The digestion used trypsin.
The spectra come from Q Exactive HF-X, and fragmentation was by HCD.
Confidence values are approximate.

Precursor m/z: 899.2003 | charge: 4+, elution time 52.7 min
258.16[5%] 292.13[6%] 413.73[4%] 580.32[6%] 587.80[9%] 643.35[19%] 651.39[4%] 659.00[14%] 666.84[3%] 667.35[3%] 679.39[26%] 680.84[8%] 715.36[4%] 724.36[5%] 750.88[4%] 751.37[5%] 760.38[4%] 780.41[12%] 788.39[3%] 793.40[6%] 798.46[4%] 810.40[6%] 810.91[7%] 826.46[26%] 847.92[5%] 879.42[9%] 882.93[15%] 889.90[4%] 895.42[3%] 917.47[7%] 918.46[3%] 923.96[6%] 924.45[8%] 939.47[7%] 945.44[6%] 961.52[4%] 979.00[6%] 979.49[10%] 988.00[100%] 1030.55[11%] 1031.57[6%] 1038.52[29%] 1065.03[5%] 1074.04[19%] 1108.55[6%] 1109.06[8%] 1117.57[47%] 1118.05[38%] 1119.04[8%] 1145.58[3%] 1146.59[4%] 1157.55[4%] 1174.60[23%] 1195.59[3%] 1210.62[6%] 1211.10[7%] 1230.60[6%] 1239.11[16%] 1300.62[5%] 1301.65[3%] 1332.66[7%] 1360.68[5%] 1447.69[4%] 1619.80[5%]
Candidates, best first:
1. RTPPAGVFYQGWSATPIAN[-17.0265]GSLGHDIHHPRGDAK 65%
Measured neutral mass: 3592.772 Da
Explained peaks:
258.16[5%][b2] 292.13[6%][internal-YQ] 413.73[4%][b8++] 580.32[6%][b6] 587.80[9%][b11++] 643.35[19%][y6] 651.39[4%][a7] 659.00[14%][y19+++] 666.84[3%][n/a] 667.35[3%][n/a] 679.39[26%][b7] 680.84[8%][b12++] 715.36[4%][b13-H2O++] 724.36[5%][b13++] 750.88[4%][b14-H2O++] 751.37[5%][b14-NH3++] 760.38[4%][n/a] 780.41[12%][y7] 788.39[3%][n/a] 793.40[6%][n/a] 798.46[4%][a8] 810.40[6%][b15++] 810.91[7%][b15++ isotope] 826.46[26%][b8] 847.92[5%][n/a] 879.42[9%][n/a] 882.93[15%][y17++] 889.90[4%][n/a] 895.42[3%][n/a] 917.47[7%][y8] 918.46[3%][n/a] 923.96[6%][n/a] 924.45[8%][n/a] 939.47[7%][y18++] 945.44[6%][n/a] 961.52[4%][n/a] 979.00[6%][y19-H2O++] 979.49[10%][y19-NH3++] 988.00[100%][y19++] 1030.55[11%][y9] 1031.57[6%][n/a] 1038.52[29%][y20++] 1065.03[5%][y21-H2O++] 1074.04[19%][y21++] 1108.55[6%][y22-H2O++] 1109.06[8%][y22-NH3++] 1117.57[47%][b10] 1118.05[38%][n/a] 1119.04[8%][n/a] 1145.58[3%][y10] 1146.59[4%][y10 isotope] 1157.55[4%][n/a] 1174.60[23%][b11] 1195.59[3%][n/a] 1210.62[6%][n/a] 1211.10[7%][n/a] 1230.60[6%][y24-NH3++] 1239.11[16%][y24++] 1300.62[5%][n/a] 1301.65[3%][n/a] 1332.66[7%][n/a] 1360.68[5%][b12] 1447.69[4%][b13] 1619.80[5%][b15]